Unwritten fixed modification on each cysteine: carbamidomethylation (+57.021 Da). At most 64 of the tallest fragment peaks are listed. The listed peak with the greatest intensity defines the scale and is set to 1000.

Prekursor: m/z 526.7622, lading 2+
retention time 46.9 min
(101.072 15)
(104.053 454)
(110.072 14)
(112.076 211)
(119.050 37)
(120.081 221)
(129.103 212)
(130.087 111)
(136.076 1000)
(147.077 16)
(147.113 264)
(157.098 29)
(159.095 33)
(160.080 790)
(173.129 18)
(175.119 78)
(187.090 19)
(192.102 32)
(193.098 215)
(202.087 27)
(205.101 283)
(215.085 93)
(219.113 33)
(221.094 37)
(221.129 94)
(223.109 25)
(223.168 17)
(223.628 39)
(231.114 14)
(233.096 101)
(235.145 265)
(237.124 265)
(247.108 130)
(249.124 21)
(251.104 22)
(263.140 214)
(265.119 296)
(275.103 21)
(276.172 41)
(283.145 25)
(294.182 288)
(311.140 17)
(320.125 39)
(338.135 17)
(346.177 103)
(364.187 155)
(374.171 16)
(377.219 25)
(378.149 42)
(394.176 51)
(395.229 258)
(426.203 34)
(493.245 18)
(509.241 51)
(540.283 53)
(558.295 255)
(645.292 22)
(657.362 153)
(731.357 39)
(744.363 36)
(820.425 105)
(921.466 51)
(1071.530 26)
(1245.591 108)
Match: MTYVYTFK
Assignment confidence: 99%
Modifications: none
Molecular formula: C51H73N9O13S
Calculated monoisotopic mass: 1051.5049 Da
Mass error: +4.7 ppm
Cleavages seen: 7 of 7
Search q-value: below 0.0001
Stretches of unproven order: none
Annotation:
(101.072 15) (n/a)
(104.053 454) (immonium M)
(110.072 14) (n/a)
(112.076 211) (n/a)
(119.050 37) (n/a)
(120.081 221) (immonium F)
(129.103 212) (y1-H2O)
(130.087 111) (y1-NH3)
(136.076 1000) (immonium Y)
(147.077 16) (n/a)
(147.113 264) (y1)
(157.098 29) (n/a)
(159.095 33) (n/a)
(160.080 790) (n/a)
(173.129 18) (n/a)
(175.119 78) (n/a)
(187.090 19) (n/a)
(192.102 32) (n/a)
(193.098 215) (n/a)
(202.087 27) (n/a)
(205.101 283) (a2)
(215.085 93) (b2-H2O)
(219.113 33) (n/a)
(221.094 37) (n/a)
(221.129 94) (int. TF-CO)
(223.109 25) (n/a)
(223.168 17) (n/a)
(223.628 39) (n/a)
(231.114 14) (int. TF-H2O)
(233.096 101) (b2)
(235.145 265) (int. YV-CO)
(237.124 265) (int. TY-CO)
(247.108 130) (int. TY-H2O)
(249.124 21) (int. TF)
(251.104 22) (n/a)
(263.140 214) (int. YV)
(265.119 296) (int. TY)
(275.103 21) (n/a)
(276.172 41) (y2-H2O)
(283.145 25) (n/a)
(294.182 288) (y2)
(311.140 17) (n/a)
(320.125 39) (n/a)
(338.135 17) (n/a)
(346.177 103) (int. TYV-H2O)
(364.187 155) (int. TYV)
(374.171 16) (n/a)
(377.219 25) (y3-H2O)
(378.149 42) (b3-H2O)
(394.176 51) (n/a)
(395.229 258) (y3)
(426.203 34) (int. YVY)
(493.245 18) (n/a)
(509.241 51) (n/a)
(540.283 53) (y4-H2O)
(558.295 255) (y4)
(645.292 22) (n/a)
(657.362 153) (y5)
(731.357 39) (n/a)
(744.363 36) (n/a)
(820.425 105) (y6)
(921.466 51) (y7)
(1071.530 26) (n/a)
(1245.591 108) (n/a)

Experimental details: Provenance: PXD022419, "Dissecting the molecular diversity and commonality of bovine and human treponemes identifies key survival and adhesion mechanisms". The sample: material: cell pellet. Protease for the digest: trypsin. The data come from Q Exactive.